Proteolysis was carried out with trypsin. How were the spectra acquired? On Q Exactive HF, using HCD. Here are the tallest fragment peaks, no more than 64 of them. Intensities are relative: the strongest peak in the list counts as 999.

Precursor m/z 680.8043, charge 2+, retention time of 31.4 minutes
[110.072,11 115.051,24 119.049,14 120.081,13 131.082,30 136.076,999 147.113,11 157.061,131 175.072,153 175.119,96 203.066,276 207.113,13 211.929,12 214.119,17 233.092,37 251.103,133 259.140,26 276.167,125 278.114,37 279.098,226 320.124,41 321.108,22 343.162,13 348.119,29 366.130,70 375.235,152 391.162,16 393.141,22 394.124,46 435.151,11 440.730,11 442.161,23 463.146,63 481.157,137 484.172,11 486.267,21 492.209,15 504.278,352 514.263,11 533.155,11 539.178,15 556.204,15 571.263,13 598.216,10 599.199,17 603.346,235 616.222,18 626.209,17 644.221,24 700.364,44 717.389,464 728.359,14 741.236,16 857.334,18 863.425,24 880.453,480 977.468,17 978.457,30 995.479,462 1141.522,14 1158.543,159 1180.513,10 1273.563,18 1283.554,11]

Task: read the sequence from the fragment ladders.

The precursor at m/z 680.8043 with charge 2+ has a neutral mass of 1359.594 Da.

y-ion ladder, read starting at the C-terminus, from H2O plus a proton (19.018):
y1 175.119: +156.101 = R
y2 276.167: +101.048 = T
y3 375.235: +99.068 = V
y4 504.278: +129.043 = E
y5 603.346: +99.068 = V
y6 717.389: +114.043 = N
y7 880.453: +163.064 = Y
y8 995.479: +115.026 = D
y9 1158.543: +163.064 = Y
y10 1273.563: +115.020 = D
From the final y ion to the whole peptide (MH+): 87.04 = S

b-ion ladder, read starting at the N-terminus, from a single proton (1.007):
b2 203.066: +202.059 = a gap that could be A + M, or D + S
b3 366.130: +163.064 = Y
b4 481.157: +115.027 = D
b5 644.221: +163.064 = Y
b7 857.334: +213.113 = a gap that could be G + R, or N + V

The peptide assignment is SDYDYNVEVTR, for which the calculated mass is 1359.594 Da.

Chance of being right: 0.99
Assigned peaks: y_1 at 175.12, y_2 at 276.17, y_3 at 375.24, y_4 at 504.28, y_5 at 603.35, y_6 at 717.39, y_7 at 880.45, y_7^2+ at 440.73, y_8 at 995.48, y_9 at 1158.54, y_10 at 1273.56, b_2 at 203.07, b_3 at 366.13, b_4 at 481.16, b_5 at 644.22, b_7 at 857.33, y_2-NH3 at 259.14, y_4-H2O at 486.27, y_6-NH3 at 700.36, y_7-NH3 at 863.43, y_8-H2O at 977.47, y_8-NH3 at 978.46, y_9-NH3 at 1141.52, y_9-NH3^2+ at 571.26, b_3-H2O at 348.12, b_4-H2O at 463.15, b_5-H2O at 626.21, b_6-NH3 at 741.24, a_2 at 175.07, a_5 at 616.22, int. NV at 214.12, int. DY-CO at 251.10, int. YN at 278.11, int. DY at 279.10, int. NVE at 343.16, int. DYN at 393.14, int. DYD at 394.12, int. YDY at 442.16, int. DYNV at 492.21, int. YDYN at 556.20, Y immonium at 136.08